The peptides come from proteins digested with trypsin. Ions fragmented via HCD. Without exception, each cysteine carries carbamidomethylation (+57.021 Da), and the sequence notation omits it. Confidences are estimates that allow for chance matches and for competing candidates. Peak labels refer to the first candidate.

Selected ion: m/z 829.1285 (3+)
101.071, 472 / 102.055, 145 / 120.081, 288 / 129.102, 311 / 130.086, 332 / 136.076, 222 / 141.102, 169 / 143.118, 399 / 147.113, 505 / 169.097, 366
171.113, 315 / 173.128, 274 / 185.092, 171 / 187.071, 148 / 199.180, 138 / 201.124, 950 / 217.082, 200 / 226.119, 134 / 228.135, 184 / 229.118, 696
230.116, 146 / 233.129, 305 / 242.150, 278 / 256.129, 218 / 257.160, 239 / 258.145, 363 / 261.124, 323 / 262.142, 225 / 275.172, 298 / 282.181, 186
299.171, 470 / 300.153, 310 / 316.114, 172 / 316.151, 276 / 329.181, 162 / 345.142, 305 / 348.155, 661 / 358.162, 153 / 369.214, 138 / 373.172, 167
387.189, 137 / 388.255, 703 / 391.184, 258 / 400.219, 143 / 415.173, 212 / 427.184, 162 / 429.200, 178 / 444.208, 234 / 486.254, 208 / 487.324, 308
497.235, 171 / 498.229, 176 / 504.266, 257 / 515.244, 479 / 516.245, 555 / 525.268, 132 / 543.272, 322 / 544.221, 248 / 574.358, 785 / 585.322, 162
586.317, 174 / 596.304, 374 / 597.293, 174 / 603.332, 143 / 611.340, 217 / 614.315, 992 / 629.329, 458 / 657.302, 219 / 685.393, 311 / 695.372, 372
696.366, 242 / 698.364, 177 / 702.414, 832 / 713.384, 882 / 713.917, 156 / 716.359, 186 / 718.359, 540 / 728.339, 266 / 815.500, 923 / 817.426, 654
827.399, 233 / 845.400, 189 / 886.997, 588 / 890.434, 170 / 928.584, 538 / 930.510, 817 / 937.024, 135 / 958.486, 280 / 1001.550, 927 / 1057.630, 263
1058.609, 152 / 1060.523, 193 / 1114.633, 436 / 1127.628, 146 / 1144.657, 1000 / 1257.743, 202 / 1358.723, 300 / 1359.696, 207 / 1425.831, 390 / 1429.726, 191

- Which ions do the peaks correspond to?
  y1 +K (147.11), y2 +Q (275.17), y3 +L (388.26), y4 +V (487.32), y5 +S (574.36), y6 +Q (702.41), y7 +I (815.50), y8 +L (928.58), y9 +E (1057.63), y10 +S (1144.66), y11 +I (1257.74), y13 +PA (1425.83), y16++ +PYS (887.00), b2 +AV (171.11), b3 +Q (299.17), b4 +T (400.22), b5 +D (515.24), b6 +V (614.32), b7 +V (713.38), b10 +PYS (1060.52), y1-H2O (129.10), y1-NH3 (130.09), y2-H2O (257.16), y2-NH3 (258.15), y6-NH3 (685.39), y10-NH3 (1127.63), b5-H2O (497.24), b6-H2O (596.30), b6-NH3 (597.29), b7-H2O (695.37), a2 (143.12), a6 (586.32), int(PA-CO) (141.10), int(PA) (169.10), int(IS-CO) (173.13), int(SP) (185.09), int(IS) (201.12), int(TD) (217.08), int(VQ) (228.14), int(QT) (230.12), int(PY-CO) (233.13), int(IQ) (242.15), int(SPA) (256.13), int(PY) (261.12), int(PAI) (282.18), int(TDV) (316.15), int(VQT) (329.18), int(QTD) (345.14), int(PYS) (348.16), int(SPAI) (369.21), int(VQTD) (444.21), int(PYSPA) (516.25), int(PAISEL) (611.34), int(PYSPAI) (629.33), immonium Q (101.07), immonium E (102.06), immonium Y (136.08)

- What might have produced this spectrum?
  AVQTDVVPYSPAISELIQSVLQK
Confidence: 0.99

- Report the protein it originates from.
  Syntabulin (SYBU, Q9NX95), residues 487 to 509.

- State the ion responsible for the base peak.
  That peak, m/z 1144.657, is y10: the last 10 residues (SELIQSVLQK), charge 1+.

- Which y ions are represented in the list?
  y1, y2, y3, y4, y5, y6, y7, y8, y9, y10, y11, y13 and y16.

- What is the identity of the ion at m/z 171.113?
  For m/z 171.113, the assignment is b2: the first 2 residues (AV), charge 1+.